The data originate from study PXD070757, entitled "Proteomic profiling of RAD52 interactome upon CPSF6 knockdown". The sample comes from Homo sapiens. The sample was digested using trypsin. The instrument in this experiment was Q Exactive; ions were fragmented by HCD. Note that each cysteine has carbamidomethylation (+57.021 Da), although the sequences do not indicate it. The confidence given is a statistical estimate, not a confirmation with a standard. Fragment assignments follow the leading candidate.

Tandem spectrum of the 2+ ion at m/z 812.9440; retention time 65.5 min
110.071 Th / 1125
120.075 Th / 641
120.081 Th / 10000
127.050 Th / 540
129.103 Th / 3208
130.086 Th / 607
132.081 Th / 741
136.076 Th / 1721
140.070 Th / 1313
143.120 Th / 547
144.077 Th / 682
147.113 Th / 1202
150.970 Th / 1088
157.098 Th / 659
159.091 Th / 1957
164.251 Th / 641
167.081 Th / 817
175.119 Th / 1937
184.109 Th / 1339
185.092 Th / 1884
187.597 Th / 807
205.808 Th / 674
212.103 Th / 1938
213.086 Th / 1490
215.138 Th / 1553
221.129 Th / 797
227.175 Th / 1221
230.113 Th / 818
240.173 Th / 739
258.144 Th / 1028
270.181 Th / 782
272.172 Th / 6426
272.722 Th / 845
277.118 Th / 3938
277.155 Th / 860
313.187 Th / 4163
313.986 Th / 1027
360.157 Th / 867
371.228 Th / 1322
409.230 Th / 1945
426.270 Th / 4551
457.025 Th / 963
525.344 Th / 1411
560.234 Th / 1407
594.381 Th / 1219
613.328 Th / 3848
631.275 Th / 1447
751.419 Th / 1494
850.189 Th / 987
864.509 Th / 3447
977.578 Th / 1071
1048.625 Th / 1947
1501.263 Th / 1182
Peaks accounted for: 175.119 [y1] | 272.172 [y2] | 409.230 [y3] | 751.419 [y6] | 864.509 [y7] | 977.578 [y8] | 1048.625 [y9] | 230.113 [b2] | 212.103 [b2-H2O] | 213.086 [b2-NH3] | 360.157 [b3-NH3] | 560.234 [b5-NH3] | 631.275 [b6-NH3] | 215.138 [internal LT] | 227.175 [internal IL] | 277.118 [internal FE] | 110.071 [immonium H] | 120.081 [immonium F]
Putative IDs:
  QTFEAAILTQLHPR, 0.99
PTMs: none
Chemical formula: C73H117N21O21
Error: +0.1 ppm
Intensity explained: 49%
Bond coverage: 8 of 13
Protein match: Exosome complex component RRP41 (EXOSC4, Q9NPD3)
Position in protein: 105-118
Taxon: Homo sapiens